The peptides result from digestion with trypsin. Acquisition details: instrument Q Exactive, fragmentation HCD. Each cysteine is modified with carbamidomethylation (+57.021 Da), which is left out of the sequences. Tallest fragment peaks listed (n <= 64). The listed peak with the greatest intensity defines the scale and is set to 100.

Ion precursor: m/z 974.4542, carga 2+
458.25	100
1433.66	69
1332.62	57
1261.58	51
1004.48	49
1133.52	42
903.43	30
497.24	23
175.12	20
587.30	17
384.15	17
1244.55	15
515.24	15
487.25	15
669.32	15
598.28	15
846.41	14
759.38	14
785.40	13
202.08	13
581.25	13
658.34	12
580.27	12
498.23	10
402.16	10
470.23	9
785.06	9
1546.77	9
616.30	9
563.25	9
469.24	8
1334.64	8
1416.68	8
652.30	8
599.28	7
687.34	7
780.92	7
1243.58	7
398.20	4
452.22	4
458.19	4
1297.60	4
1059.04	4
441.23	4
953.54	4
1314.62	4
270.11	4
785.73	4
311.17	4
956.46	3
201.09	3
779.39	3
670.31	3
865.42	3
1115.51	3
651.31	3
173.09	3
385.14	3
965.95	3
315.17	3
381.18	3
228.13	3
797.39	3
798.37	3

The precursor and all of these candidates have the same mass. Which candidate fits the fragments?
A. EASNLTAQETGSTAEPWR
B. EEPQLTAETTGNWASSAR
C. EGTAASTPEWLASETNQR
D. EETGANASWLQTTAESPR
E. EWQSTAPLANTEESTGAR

Answer: A

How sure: 99%
Identified fragments:
173.09  a2
175.12  y1
201.09  b2
202.08  internal SN
228.13  internal NL
270.11  b3-H2O
315.17  internal SNL
384.15  b4-H2O
385.14  b4-NH3
402.16  b4
441.23  y3-NH3
458.25  y3
487.25  a5
497.24  b5-H2O
515.24  b5
587.30  y4
598.28  b6-H2O
616.30  b6
658.34  y5
669.32  b7-H2O
670.31  b7-NH3
687.34  b7
759.38  y6
797.39  b8-H2O
798.37  b8-NH3
846.41  y7
865.42  y16-H2O++
903.43  y8
965.95  p-NH3++
1004.48  y9
1115.51  y10-H2O
1133.52  y10
1243.58  y11-H2O
1244.55  y11-NH3
1261.58  y11
1314.62  y12-H2O
1332.62  y12
1433.66  y13
1546.77  y14